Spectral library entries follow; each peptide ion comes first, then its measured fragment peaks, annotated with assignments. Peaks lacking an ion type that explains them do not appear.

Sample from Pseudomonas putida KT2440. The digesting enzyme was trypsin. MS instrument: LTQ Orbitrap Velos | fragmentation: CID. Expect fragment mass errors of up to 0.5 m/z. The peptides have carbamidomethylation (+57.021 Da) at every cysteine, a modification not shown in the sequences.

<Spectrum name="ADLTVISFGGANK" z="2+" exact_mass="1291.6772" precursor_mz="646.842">
<mz_values>300.3 383.2 401.2 446.3 472.3 482.3 500.3 593.4 594.4 595.3 596.3 611.4 613.3 614.5 662.4 663.4 680.4 681.3 700.4 776.5 793.4 794.4 829.5 847.5 876.5 892.5 893.4 904.5 993.5 994.6 1146.6</mz_values>
<intensity_values>6 10 5 19 6 37 20 47 16 21 5 9 22 4 5 12 61 23 10 7 100 26 9 7 6 20 7 6 11 5 5</intensity_values>
<assignment>"b3" "b4-H2O" "b4" "y5" "a5" "b5-H2O" "b5" "y6" "y6 13C" "b6-H2O" "b6-H2O 13C" "y12²⁺" "b6" "b6 13C" "y7-H2O" "y7-NH3" "y7" "y7 13C" "b7" "y8-NH3" "y8" "y8 13C" "b8-H2O" "b8" "a9" "y9" "y9 13C" "b9" "y10" "y10 13C" "b12"</assignment>
</Spectrum>
Conf.: confident